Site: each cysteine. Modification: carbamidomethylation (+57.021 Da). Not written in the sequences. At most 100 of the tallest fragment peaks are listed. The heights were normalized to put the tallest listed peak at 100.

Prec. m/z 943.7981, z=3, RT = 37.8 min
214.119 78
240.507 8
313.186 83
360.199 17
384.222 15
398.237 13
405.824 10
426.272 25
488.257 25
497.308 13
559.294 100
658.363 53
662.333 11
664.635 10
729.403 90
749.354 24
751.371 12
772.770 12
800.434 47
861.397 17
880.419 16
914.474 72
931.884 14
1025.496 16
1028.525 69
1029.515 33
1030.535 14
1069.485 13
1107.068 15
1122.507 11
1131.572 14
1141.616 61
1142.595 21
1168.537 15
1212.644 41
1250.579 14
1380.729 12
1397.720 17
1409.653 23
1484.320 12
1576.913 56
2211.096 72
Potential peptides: {"VNVIASGDGFSANAEGQALNNAAVAQNAR": "firm, 99%"}
Molecular formula: C117H189N39O43
Calculated monoisotopic mass: 2828.3801 Da
Intensity explained: 66%
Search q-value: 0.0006
Order not shown by the fragments: V1-N2, S6-E15, G16-Q17, N27-R29
Fragment ions: 214.119 is b2 | 313.186 is b3 | 360.199 is y3 | 398.237 is int(NVIA) | 426.272 is b4 | 488.257 is y4 | 497.308 is b5 | 559.294 is y5 | 658.363 is y6 | 662.333 is y13-NH3++ | 729.403 is y7 | 800.434 is y8 | 914.474 is y9 | 1028.525 is y10 | 1029.515 is b11-H2O | 1141.616 is y11 | 1212.644 is y12 | 1250.579 is y26-NH3++ | 1397.720 is y14

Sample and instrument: Affinity-purification mass spectrometry was used to map physical interactions between 26 SARS-CoV-2 proteins, used as baits, and human host proteins in cultured human cells, to find druggable host factors. The peptides come from proteins digested with trypsin. Measured on Q Exactive Plus.